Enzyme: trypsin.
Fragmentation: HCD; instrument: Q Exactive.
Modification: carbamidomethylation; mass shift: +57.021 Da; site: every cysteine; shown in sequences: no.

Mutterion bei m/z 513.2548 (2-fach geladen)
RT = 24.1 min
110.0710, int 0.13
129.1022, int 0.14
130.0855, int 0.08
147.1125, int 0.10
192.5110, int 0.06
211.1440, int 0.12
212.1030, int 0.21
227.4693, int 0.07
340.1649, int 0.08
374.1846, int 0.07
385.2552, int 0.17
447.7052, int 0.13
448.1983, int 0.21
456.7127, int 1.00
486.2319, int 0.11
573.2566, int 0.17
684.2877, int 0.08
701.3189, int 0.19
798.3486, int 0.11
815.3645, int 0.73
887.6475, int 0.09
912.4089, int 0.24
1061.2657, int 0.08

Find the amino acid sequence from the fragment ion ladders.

Precursor (2+) at m/z 513.2548: neutral mass 1024.495 Da.

y ladder from the C-terminus, baseline water + proton = 19.018:
y1 147.1125: +128.0947 = K
y? 486.2319: +339.1194 = an unread stretch
y? 573.2566: +87.0247 = S
y? 701.3189: +128.0623 = Q
y? 815.3645: +114.0456 = N
y? 912.4089: +97.0444 = P
Last y ion to whole peptide (MH+): 113.09 = L/I

Combined: LPNQS<gap 339.1194>K. These steps give only the mass of each gap. Leu and Ile weigh the same, so both are written L.

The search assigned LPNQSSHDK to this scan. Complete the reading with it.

339.1194: SHD, 339.118 by calculation
Whole peptide: calculated 1024.494 Da, measured 1024.495.

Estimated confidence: secure
Fragment annotation:
110.0710  imm H
129.1022  y1-H2O
130.0855  y1-NH3
147.1125  y1
211.1440  b2
212.1030  internal PN
447.7052  y8-H2O++
448.1983  y8-NH3++
456.7127  y8++
486.2319  y4
573.2566  y5
684.2877  y6-NH3
701.3189  y6
798.3486  y7-NH3
815.3645  y7
912.4089  y8